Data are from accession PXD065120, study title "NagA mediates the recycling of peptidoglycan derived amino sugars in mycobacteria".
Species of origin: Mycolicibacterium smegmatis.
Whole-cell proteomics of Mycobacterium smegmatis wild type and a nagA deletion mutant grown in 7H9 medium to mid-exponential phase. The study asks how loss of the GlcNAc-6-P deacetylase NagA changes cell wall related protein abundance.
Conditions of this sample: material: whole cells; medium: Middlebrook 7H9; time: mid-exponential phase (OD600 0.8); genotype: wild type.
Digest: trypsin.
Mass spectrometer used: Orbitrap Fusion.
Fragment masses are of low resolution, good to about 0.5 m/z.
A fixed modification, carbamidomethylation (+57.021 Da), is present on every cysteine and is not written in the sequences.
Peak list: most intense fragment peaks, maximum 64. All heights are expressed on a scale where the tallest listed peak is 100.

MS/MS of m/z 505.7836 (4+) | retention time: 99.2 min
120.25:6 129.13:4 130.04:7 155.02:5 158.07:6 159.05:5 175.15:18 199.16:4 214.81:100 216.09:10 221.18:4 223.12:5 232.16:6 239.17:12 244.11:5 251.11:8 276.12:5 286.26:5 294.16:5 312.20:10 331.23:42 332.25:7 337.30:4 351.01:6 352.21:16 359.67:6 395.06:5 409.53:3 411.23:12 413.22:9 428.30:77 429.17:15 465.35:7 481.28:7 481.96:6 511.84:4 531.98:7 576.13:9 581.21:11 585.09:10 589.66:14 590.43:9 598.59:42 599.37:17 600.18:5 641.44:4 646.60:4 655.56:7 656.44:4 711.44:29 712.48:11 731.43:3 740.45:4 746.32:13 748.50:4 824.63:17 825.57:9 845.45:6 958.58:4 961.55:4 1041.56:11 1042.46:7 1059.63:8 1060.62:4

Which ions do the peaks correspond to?
- 331.23: y3
- 428.30: y4
- 214.81: y4^2
- 711.44: y7
- 824.63: y8
- 961.55: y9
- 481.28: y9^2
- 312.20: b3
- 413.22: b4
- 746.32: b6
- 1059.63: b9
- 655.56: b11^2
- 740.45: b13^2
- 411.23: y4-17
- 294.16: b3-18
- 581.21: b5-18
- 1041.56: b9-18
- 731.43: b13-18^2
- 175.15: y1 or b2
- 598.59: y6 or b10^2
- 120.25: immonium F
- 429.17: y4+i
- 712.48: y7+i
- 825.57: y8+i
- 1042.46: b9-18+i
- 1060.62: b9+i

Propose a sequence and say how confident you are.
{"SSHTWFVLTHLLGLPGVR": "near certain"}

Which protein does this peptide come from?
Sulfurtransferase (MSMEG_1809, A0QTE3), residues 251 to 268.

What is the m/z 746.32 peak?
The peak at m/z 746.32 belongs to b6, i.e. the first 6 residues (SSHTWF), charge 1+.

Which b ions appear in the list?
b3, b4, b6, b9, b11 and b13.

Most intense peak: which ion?
m/z 214.81, ion y4^2, the last 4 residues (PGVR), charge 2+.